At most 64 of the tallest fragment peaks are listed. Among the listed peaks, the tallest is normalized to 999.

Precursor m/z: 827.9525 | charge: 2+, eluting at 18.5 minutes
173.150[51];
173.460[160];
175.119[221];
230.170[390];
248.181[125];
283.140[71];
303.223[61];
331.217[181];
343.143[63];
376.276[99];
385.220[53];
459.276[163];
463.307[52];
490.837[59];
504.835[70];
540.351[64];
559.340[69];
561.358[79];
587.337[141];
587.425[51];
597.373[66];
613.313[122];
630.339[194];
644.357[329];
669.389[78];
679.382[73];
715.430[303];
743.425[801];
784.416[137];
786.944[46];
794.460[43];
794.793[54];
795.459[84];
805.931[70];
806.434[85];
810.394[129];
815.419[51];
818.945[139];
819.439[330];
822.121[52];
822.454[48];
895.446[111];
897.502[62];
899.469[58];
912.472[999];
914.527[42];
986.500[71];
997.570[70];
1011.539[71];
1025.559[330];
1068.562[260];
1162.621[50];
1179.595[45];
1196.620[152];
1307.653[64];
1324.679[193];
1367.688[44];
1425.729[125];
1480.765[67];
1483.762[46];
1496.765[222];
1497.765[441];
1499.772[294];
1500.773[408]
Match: (tmt)-TQQGVPGQPMNLR
Estimated confidence: high
Mods: a TMT 6/10/11-plex tag on the N-terminus | Molecular formula: C67[13C]4H120N21[15N]O21S | Matched intensity: 63% | Cleavages seen: 10 of 12 | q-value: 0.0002 | Species: Homo sapiens | Measured neutral mass: 1653.890 Da | Stretches of unproven order: P9-N11
Assigned peaks:
912.47: y8
743.43: b5
230.17: intact tag
819.44: parent-NH3(2+)
1025.56: b8
644.36: b4
715.43: a5
1068.56: y10
175.12: y1
630.34: y5
1324.68: y12
331.22: b1
459.28: b2
1196.62: y11
587.34: b3
818.95: parent-H2O(2+)
613.31: y5-NH3
895.45: y8-NH3
283.14: internal-PGQ
1011.54: y9
559.34: a3
1480.77: b12
1307.65: y12-NH3
343.14: internal-PMN
897.50: b7
303.22: a1
385.22: y3-NH3
815.42: y7
1179.60: y11-NH3
1367.69: b11

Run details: Derived from Homo sapiens. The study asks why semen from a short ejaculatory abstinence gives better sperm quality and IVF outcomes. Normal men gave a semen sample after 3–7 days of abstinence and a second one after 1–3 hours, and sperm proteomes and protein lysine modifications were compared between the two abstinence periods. Sample details: material: sperm from semen; clinical group: normal. Cleaved with trypsin. Peptides were fragmented with HCD and the spectra were recorded on Orbitrap Fusion.